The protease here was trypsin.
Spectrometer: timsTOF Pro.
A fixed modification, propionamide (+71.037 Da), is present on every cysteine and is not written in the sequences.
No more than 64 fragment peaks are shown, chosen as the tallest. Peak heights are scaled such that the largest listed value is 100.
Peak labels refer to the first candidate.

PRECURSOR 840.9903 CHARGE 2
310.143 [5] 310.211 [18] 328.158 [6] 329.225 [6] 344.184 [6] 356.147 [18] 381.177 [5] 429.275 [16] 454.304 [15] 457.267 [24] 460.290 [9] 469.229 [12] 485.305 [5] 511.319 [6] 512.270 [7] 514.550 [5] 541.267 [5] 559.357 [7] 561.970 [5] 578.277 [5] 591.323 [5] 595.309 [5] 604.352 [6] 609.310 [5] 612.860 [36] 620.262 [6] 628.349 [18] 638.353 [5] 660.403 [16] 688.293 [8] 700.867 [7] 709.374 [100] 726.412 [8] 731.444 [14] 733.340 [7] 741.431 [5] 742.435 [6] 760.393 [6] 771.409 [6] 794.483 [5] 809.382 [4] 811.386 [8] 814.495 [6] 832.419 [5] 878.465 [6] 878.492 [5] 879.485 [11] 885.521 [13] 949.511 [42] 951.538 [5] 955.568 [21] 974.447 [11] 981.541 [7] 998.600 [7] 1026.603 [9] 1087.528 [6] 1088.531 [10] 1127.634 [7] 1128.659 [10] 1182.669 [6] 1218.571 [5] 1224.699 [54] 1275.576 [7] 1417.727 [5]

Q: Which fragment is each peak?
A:
m/z 454.304: y4
m/z 628.349: y5
m/z 741.431: y6
m/z 955.568: y8
m/z 1026.603: y9
m/z 1127.634: y10
m/z 1224.699: y11
m/z 612.860: y11^2+
m/z 457.267: b4
m/z 726.412: b7
m/z 604.352: y11-NH3^2+
m/z 310.211: b3-H2O
m/z 429.275: a4
m/z 344.184: int TLE

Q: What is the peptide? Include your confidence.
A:
  LTLEPTALTICPIPK	secure

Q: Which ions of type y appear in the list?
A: y4, y5, y6, y8, y9, y10 and y11.

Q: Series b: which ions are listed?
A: b4 and b7.

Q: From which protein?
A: Butyrophilin subfamily 3 member A3 (BTN3A3, O00478), residues 502 to 516.

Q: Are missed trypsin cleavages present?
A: The peptide contains none.